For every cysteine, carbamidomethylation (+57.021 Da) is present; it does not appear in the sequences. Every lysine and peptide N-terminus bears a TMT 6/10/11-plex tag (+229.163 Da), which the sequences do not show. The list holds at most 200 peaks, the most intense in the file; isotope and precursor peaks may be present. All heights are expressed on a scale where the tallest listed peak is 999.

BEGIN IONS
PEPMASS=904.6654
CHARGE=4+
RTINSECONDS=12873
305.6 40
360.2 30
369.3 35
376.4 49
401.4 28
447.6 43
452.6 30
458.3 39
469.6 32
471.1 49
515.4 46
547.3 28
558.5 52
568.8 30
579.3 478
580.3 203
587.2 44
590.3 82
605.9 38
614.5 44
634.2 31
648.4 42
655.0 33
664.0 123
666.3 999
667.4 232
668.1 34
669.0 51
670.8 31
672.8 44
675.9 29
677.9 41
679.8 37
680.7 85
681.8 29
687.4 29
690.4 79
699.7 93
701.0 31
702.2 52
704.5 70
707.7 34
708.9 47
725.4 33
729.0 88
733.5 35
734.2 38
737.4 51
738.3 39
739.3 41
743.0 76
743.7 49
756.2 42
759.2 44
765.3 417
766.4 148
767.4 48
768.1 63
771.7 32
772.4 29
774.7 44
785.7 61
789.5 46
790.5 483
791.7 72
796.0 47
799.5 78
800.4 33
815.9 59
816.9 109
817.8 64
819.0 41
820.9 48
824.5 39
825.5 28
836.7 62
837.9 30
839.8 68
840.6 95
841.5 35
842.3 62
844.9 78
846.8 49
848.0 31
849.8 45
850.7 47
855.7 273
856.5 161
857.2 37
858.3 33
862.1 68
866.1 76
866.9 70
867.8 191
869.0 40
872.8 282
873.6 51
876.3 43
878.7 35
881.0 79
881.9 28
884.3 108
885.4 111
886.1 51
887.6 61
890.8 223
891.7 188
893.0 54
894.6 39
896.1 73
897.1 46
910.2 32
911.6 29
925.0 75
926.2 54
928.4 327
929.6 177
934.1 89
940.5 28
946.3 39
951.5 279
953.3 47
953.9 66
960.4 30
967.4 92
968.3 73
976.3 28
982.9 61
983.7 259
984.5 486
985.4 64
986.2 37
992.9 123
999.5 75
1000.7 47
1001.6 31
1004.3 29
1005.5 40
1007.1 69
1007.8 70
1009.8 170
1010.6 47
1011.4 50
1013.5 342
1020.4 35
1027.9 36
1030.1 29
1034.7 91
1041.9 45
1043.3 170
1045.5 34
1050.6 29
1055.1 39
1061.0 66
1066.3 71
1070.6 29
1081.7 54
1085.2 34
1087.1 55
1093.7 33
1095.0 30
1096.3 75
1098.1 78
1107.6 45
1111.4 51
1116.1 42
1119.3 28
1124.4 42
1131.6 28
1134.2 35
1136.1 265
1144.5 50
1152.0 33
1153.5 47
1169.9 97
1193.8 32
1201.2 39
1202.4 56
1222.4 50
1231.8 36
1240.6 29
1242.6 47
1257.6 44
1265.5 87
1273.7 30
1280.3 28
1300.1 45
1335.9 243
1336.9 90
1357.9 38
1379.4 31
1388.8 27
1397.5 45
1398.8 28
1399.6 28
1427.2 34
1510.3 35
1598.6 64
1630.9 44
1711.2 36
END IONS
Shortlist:
1) AMT(+79.97)PEQEETASLLSSVTQGMESAYVSPSGYR - 90%
2) AMTPEQEET(+79.97)ASLLSSVTQGMESAYVSPSGYR - 5%
The doubt is over which residue is modified.
Mods: phosphorylation on T3; Formula: C147[13C]4H241N37[15N]O58PS2; Precursor mass error: -1.0 ppm; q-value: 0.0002; From protein: Rab GTPase-binding effector protein 1 (Rabep1, O35551); Position in protein: 478-508; Taxon: Mus musculus; Neutral mass: 3614.632 Da; Residues whose order the peaks leave open: A1-Q6, E7-T9, S11-L12, L13-V16, Q18-E21, P27-R31
Assigned peaks, taking the likeliest candidate: 579.3: y5, 666.3: y6, 765.3: y7, 928.4: y8, 999.5: y9, 816.9: y15^2, 1009.8: y19^2, 967.4: b6, 664.0: b9^2, 1397.5: b10, 992.9: b16^2, 1043.3: b17^2, 1265.5: b21^2, 934.1: b15-H2O^2, 983.7: b16-H2O^2, 1335.9: b23-H2O^2, 580.3: y5 13C, 667.4: y6 13C, 766.4: y7 13C

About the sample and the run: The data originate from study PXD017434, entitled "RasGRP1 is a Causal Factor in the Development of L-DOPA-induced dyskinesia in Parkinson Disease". The sample was obtained from Mus musculus. Conditions of this sample: material: striatum; treatment: L-DOPA; extract: phosphopeptide enrichment (Fe-NTA). The digestion used trypsin. The spectra come from Orbitrap Fusion, and fragmentation was by CID. Fragment masses are of low resolution, good to about 0.5 m/z.